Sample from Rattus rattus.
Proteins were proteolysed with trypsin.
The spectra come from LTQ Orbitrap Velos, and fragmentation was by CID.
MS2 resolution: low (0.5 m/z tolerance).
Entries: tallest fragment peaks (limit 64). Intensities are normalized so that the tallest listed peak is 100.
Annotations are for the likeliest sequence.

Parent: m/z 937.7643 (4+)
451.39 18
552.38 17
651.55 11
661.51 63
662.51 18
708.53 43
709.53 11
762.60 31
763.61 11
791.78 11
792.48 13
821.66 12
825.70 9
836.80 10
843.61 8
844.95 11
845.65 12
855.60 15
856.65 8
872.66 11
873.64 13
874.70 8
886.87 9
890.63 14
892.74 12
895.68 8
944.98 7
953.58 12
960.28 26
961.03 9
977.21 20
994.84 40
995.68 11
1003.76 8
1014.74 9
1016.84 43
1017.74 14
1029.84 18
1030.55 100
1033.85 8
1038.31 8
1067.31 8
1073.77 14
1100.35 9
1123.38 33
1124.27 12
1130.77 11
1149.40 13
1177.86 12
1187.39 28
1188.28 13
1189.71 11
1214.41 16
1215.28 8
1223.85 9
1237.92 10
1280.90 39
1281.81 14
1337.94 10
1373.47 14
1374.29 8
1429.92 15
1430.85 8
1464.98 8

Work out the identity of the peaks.
451.39 [y1 +K[+304.2054]], 661.51 [y3 +PL], 762.60 [y4 +T], 890.63 [y5 +Q], 1003.76 [y6 +I], 1030.55 [y16²⁺], 1189.71 [b9], 844.95 [b13²⁺], 895.68 [b14²⁺ +T], 960.28 [b15²⁺ +E], 1016.84 [b16²⁺ +I], 1073.77 [b17²⁺ +N], 1130.77 [b18²⁺ +N], 1187.39 [b19²⁺ +L], 1237.92 [b20²⁺ +T], 1337.94 [b22²⁺ +AE], 1373.47 [b23²⁺ +A], 1429.92 [b24²⁺ +I], 873.64 [y5-NH3], 662.51 [y3 13C], 763.61 [y4 13C], 874.70 [y5-NH3 13C]

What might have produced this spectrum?
[+304.2054]-QALEEAATADRDITEINNLTAEAIQTPLK[+304.2054]
Estimated probability: 90%